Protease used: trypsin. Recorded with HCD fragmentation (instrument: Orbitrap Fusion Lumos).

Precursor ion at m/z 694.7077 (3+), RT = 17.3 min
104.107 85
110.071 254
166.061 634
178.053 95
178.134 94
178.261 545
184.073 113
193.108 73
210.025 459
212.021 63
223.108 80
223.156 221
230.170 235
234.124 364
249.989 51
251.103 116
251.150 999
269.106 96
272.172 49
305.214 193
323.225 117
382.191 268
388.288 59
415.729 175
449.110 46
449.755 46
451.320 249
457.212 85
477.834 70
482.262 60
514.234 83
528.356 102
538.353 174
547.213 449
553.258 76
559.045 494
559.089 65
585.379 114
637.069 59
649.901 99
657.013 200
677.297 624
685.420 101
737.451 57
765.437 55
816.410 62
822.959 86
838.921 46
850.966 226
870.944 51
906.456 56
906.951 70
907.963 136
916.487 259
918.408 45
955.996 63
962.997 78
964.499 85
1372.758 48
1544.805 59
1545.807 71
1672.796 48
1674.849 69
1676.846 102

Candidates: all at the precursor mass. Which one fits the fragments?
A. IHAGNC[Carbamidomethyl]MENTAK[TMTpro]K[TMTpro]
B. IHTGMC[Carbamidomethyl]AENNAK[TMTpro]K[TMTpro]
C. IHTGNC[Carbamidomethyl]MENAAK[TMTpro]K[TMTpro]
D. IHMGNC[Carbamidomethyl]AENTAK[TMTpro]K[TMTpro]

D; IHMGNC[Carbamidomethyl]AENTAK[TMTpro]K[TMTpro]. Matches among the b and y ions: 8 for A, 5 for B, 5 for C and 13 for D.

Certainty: secure
Matched peaks: {"b2": 251.150, "b3": 382.191, "y11^2+": 916.487, "H immonium": 110.071, "y1": 451.320, "y10^2+": 850.966, "a2": 223.156, "y12^3+": 657.013, "cleaved tag": 305.214, "y5^2+": 585.379, "y4^2+": 528.356, "y7^2+": 685.420, "y6^2+": 649.901, "b5": 553.258, "y3^2+": 477.834, "b12^2+": 816.410, "y8^2+": 765.437}